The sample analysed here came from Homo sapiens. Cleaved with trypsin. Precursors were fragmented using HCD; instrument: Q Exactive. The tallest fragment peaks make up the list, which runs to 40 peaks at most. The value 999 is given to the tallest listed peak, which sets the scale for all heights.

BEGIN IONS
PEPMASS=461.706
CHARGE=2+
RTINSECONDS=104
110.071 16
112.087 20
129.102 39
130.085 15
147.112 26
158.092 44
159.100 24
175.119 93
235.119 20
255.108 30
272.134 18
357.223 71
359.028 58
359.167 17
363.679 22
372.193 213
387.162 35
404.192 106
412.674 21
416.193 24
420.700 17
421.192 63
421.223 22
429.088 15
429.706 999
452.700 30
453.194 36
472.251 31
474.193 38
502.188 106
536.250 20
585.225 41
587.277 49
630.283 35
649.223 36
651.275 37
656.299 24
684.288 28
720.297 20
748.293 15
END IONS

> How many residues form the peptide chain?
7 residues in total.

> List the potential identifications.
DRDDM(+15.99)VR (99%)

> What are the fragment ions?
175.12: y1, 421.22: y3, 536.25: y4, 651.28: y5, 404.19: y6++, 272.13: b2, 387.16: b3, 502.19: b4, 649.22: b5, 748.29: b6, 158.09: y1-NH3, 357.22: y3-CH4SO, 472.25: y4-CH4SO, 587.28: y5-CH4SO, 372.19: y6-CH4SO++, 255.11: b2-NH3, 585.23: b5-CH4SO, 359.17: a3, 474.19: a4, 720.30: a6, 429.71: parent-CH4SO++, 452.70: parent-H2O++, 453.19: parent-NH3++, 112.09: immonium R-NH3

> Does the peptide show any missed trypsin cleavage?
1, located after R2.